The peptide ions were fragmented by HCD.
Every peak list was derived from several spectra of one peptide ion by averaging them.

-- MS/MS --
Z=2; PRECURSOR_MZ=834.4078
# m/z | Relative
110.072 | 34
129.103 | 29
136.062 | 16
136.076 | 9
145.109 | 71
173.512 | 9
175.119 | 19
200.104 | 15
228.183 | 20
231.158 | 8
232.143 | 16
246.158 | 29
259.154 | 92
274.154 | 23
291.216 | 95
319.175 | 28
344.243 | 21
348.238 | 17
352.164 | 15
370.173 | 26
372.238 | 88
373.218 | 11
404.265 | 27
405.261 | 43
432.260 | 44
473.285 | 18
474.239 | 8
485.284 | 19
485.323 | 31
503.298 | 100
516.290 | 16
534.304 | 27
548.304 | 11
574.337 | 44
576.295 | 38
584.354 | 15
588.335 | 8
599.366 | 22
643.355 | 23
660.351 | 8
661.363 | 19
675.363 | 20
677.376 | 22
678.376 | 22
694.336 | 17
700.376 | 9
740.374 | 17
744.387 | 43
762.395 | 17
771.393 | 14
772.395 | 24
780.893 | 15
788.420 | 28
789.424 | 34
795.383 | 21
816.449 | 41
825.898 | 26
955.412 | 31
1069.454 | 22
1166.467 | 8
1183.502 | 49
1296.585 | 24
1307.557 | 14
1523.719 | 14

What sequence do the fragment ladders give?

Precursor: m/z 834.4078; charge: 2+; neutral mass: 1666.801 Da.

y ladder (C-terminus first), start = water + proton (19.018):
y1 291.216: +272.198 = K(+144.10)
y2 405.261: +114.045 = N
y3 534.304: +129.043 = E
y? 694.336: +160.032 = a gap that fits C + G (order open)
y? 795.383: +101.047 = T
y? 955.412: +160.029 = a gap that fits C + G (order open)
y? 1069.454: +114.042 = N
y? 1183.502: +114.048 = N
y? 1296.585: +113.083 = L/I
Gap from the last y ion to MH+: 371.22 = a gap that fits A + R, or L/I + N, or Q + V, after taking off the terminal +144.10 (order open)

Series: b; read from: N-terminus; start: a proton (1.007):
b1 259.154: +258.147 = N with the terminal +144.10
b2 372.238: +113.084 = L/I
b3 485.323: +113.085 = L/I
b4 599.366: +114.043 = N

Putting the steps together: [+144.1021]-NLLNN{160.029}T{160.032}ENK[+144.1021]. This is not a full sequence. L is written for L/I.

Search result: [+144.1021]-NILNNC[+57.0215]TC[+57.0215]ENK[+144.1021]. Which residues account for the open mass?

Gap 160.029 -> C[+57.0215] (160.031)
Gap 160.032 -> C[+57.0215] (160.031)
Calculated mass 1666.801 Da; observed 1666.801 Da.

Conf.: 0.99
Identified fragments:
| m/z | ion |
|---|---|
| 291.216 | y1 |
| 259.154 | b1 |
| 372.238 | b2 |
| 145.109 | whole tag |
| 1183.502 | y8 |
| 405.261 | y2 |
| 955.412 | y6 |
| 485.323 | b3 |
| 534.304 | y3 |
| 825.898 | prec-NH3++ |
| 1296.585 | y9 |
| 1069.454 | y7 |
| 599.366 | b4 |
| 344.243 | a2 |
| 795.383 | y5 |
| 694.336 | y4 |
| 516.290 | y3-H2O |
| 231.158 | a1 |
| 1166.467 | y8-NH3 |